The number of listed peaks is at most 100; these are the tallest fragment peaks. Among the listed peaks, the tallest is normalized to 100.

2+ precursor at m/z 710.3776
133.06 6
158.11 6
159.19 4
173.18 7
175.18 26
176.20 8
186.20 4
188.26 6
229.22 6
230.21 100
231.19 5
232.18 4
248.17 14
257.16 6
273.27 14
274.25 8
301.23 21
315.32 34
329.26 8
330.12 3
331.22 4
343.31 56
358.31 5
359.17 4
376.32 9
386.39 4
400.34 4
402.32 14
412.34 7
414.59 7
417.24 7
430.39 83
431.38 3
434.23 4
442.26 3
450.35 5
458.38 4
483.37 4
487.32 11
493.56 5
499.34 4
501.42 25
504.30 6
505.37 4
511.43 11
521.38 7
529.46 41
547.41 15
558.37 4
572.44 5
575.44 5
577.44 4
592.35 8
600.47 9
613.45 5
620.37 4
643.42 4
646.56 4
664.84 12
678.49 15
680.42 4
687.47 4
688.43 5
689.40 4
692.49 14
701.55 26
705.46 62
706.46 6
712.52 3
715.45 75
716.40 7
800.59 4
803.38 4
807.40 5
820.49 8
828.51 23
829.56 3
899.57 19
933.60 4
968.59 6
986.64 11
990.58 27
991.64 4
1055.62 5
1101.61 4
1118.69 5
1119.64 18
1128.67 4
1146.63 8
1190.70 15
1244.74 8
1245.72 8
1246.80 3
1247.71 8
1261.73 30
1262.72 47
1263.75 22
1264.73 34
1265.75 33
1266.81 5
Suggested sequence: (+229.16)-AEGLDLASC(+57.02)VR [0.99]
Modified residues: a TMT 6/10/11-plex tag on the N-terminus and carbamidomethylation on C9 | Calculated mass: 1418.7391 Da | Error: +1.1 ppm | Cleavages seen: 10 of 10 | From protein: ATP-dependent RNA helicase DDX55 (DDX55, Q8NHQ9) | Position in protein: 153-163 | Taxon: Homo sapiens | Measured neutral mass: 1418.741 Da | Order not shown by the fragments: none
Matched peaks:
158.11: y1-NH3
175.18: y1
273.27: a1
274.25: y2
301.23: b1
402.32: a2
412.34: b2-H2O
417.24: y3-NH3
430.39: b2
431.38: b2 isotope
434.23: y3
487.32: b3
504.30: y4-NH3
521.38: y4
572.44: a4
592.35: y5
600.47: b4
688.43: y6-NH3
701.55: precursor-H2O 2+
705.46: y6
706.46: y6 isotope
715.45: b5
716.40: b5 isotope
803.38: y7-NH3
820.49: y7
828.51: b6
829.56: b6 isotope
899.57: b7
933.60: y8
968.59: b8-H2O
986.64: b8
990.58: y9
991.64: y9 isotope
1101.61: y10-H2O
1119.64: y10
1128.67: b9-H2O
1146.63: b9
1245.72: b10
1246.80: b10 isotope

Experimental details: This one is from Homo sapiens. Digestion: trypsin. Instrument: Orbitrap Fusion; fragmentation: HCD. Fragment tolerance: 0.5 m/z.